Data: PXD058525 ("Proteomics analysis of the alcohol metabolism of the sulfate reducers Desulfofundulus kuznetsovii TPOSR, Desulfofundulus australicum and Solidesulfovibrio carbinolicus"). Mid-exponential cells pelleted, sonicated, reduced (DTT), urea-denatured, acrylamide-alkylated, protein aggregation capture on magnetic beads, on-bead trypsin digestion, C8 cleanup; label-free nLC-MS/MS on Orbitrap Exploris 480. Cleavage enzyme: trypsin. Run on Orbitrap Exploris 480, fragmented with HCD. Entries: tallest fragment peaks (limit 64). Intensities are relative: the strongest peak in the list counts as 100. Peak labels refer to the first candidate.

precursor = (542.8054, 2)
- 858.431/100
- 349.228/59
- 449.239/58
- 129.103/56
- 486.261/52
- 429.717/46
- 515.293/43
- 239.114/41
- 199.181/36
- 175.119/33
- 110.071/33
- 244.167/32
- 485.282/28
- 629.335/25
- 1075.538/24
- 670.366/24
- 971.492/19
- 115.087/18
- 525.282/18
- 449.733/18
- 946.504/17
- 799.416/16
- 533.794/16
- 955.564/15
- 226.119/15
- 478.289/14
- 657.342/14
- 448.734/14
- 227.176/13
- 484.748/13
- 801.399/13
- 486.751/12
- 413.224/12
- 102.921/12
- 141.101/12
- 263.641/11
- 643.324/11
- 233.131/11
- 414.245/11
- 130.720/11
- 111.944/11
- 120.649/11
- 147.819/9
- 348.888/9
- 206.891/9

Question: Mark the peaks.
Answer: 175.12 = y1, 413.22 = y3, 670.37 = y5, 801.40 = y6, 858.43 = y7, 429.72 = y7(2+), 971.49 = y8, 486.26 = y8(2+), 227.18 = b2, 199.18 = a2, 533.79 = p-H2O(2+), 110.07 = imm. H

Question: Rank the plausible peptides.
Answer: ILGMEKHTR [confident, 99%]

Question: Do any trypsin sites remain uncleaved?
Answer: 1; cleavage was missed after K6.

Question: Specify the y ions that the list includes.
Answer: y1, y3, y5, y6, y7 and y8.